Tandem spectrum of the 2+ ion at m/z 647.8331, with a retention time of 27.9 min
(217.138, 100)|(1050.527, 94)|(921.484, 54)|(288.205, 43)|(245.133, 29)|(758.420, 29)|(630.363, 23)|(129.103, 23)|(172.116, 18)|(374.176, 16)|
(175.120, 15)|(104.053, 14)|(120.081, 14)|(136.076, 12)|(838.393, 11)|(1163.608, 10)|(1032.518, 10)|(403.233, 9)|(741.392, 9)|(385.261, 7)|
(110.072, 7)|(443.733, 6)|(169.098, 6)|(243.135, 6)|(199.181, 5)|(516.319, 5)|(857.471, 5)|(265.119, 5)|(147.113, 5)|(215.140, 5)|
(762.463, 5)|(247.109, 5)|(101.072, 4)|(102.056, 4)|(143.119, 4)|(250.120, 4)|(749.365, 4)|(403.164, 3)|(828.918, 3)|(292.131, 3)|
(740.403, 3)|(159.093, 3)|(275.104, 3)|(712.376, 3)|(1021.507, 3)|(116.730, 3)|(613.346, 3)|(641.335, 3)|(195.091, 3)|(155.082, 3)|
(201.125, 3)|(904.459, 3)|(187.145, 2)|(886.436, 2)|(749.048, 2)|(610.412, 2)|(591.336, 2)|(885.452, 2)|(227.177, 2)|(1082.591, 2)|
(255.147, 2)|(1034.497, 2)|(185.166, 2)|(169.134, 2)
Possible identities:
1. MIEYQNLDIR | 99%
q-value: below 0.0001
Protein match: UPF0210 protein MMP1427 (MMP1427, Q6LXC5)
Protein positions: 13-22
Organism: Methanococcus maripaludis
Residues the ladder does not order: none
Fragment matches: y1 +R at 175.12 | y2 +I at 288.21 | y3 +D at 403.23 | y4 +L at 516.32 | y5 +N at 630.36 | y6 +Q at 758.42 | y7 +Y at 921.48 | y8 +E at 1050.53 | y9 +I at 1163.61 | b2 +MI at 245.13 | b3 +E at 374.18 | y6-H2O at 740.40 | y6-NH3 at 741.39 | y7-NH3 at 904.46 | y8-H2O at 1032.52 | a2 at 217.14 | IE-CO internal at 215.14 | IE internal at 243.14 | YQ internal at 292.13 | imm(Q) at 101.07 | imm(E) at 102.06 | imm(M) at 104.05 | imm(Y) at 136.08

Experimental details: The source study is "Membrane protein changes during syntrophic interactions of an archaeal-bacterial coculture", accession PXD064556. Organisms in this study: Nitratidesulfovibrio vulgaris str. Hildenborough and Methanococcus maripaludis S2. The sample: material: whole cells; medium: CCMA medium, anaerobic, 37 °C; time: stationary phase. The digestion used trypsin. For these measurements the instrument was Orbitrap Exploris 480 and fragmentation was done by HCD.